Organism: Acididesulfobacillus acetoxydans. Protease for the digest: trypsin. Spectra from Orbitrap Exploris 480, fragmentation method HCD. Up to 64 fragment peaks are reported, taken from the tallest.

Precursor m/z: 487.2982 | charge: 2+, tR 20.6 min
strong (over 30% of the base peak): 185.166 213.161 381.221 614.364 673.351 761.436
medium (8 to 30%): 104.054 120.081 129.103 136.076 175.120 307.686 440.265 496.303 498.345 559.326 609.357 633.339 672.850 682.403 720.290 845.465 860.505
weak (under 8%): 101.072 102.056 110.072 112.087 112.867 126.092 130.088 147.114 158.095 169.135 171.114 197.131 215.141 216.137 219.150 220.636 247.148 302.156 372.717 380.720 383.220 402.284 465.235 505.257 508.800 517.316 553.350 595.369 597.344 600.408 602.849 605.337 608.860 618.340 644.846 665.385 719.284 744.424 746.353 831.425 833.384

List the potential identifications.
IVFPDRVK
Posterior probability: 99%
Alternatives: none close

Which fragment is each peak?
761.436 -> y6, 614.364 -> y5, 185.166 -> a2, 213.161 -> b2, 381.221 -> y6 2+, 120.081 -> immonium F, 129.103 -> y1-H2O, 307.686 -> y5 2+, 860.505 -> y7, 402.284 -> y3, 517.316 -> y4, 147.114 -> y1, 219.150 -> internal VF-CO, 597.344 -> y5-NH3, 130.088 -> y1-NH3, 112.087 -> immonium R-NH3, 247.148 -> internal VF